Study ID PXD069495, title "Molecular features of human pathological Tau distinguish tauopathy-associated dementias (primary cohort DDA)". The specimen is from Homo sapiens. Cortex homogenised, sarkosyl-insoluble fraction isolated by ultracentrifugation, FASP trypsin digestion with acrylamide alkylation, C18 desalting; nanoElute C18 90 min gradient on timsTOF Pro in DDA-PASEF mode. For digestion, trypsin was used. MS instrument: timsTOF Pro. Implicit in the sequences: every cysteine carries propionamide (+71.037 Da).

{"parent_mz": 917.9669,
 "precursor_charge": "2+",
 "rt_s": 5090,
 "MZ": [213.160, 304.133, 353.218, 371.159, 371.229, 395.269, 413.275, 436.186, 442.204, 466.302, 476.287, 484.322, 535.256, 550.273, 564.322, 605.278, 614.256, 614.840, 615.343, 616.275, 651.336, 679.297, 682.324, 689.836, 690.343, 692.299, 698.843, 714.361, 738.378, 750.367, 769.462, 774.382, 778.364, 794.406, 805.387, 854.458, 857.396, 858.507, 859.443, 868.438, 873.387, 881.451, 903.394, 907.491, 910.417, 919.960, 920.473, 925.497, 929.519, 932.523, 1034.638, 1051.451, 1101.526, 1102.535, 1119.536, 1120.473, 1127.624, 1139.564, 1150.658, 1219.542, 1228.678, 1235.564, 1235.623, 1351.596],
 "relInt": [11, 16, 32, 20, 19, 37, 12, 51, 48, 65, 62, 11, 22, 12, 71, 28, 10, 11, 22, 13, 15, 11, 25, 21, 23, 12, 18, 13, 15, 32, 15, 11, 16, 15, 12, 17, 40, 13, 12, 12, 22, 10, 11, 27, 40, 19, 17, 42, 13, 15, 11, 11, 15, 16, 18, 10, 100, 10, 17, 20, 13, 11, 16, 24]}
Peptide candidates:
  VIISAPSADAPMFVM[Oxidation]GVN - highly likely
Modifications: oxidation on M15
Formula: C81H131N19O25S2
Precursor error: +10.2 ppm
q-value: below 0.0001
Protein's organism: Homo sapiens
Measured neutral mass: 1833.919 Da
Specificity: one end was not made by the enzyme
Annotated peaks: {"213.160": "b(2)", "304.133": "int VM[Oxidation]G", "371.159": "int PSAD", "395.269": "b(4)-H2O", "413.275": "b(4)", "436.186": "y(4)", "466.302": "b(5)-H2O", "535.256": "y(5)", "679.297": "int PMFVM[Oxidation]G", "682.324": "y(6)", "854.458": "b(9)", "907.491": "b(10)-H2O", "910.417": "y(8)", "925.497": "b(10)", "1351.596": "y(13)"}